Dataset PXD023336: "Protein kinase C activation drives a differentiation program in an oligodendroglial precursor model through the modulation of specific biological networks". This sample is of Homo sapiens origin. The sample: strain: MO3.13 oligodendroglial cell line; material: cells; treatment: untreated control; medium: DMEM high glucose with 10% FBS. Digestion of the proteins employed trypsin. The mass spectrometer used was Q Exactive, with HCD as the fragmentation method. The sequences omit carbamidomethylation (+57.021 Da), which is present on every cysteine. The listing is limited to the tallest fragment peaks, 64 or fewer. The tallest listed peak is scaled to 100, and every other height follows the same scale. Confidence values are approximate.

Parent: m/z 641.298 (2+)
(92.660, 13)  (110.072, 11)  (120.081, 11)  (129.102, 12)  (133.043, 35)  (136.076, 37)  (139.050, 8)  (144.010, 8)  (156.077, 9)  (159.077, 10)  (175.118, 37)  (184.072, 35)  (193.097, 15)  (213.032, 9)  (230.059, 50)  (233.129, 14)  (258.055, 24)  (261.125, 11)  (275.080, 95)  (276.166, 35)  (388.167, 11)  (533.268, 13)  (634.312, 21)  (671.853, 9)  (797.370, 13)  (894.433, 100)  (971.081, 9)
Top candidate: CNLPYTGAETR (99%)
Modified residues: only the fixed ones
Formula: C53H84N16O19S
Bonds covered: 7 of 10
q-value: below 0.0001
From protein: Lysyl oxidase homolog 3 (LOXL3, P58215)
Measured neutral mass: 1280.581 Da
Residues the ladder does not order: C1-N2, G7-E9
Peak annotations: a1 (133.043), Imm-Y (136.076), int. TG (159.077), y1 (175.118), int. PY-CO (233.129), b2-NH3 (258.055), int. PY (261.125), b2 (275.080), y2 (276.166), b3 (388.167), y5 (533.268), y6 (634.312), y7 (797.370), y8 (894.433)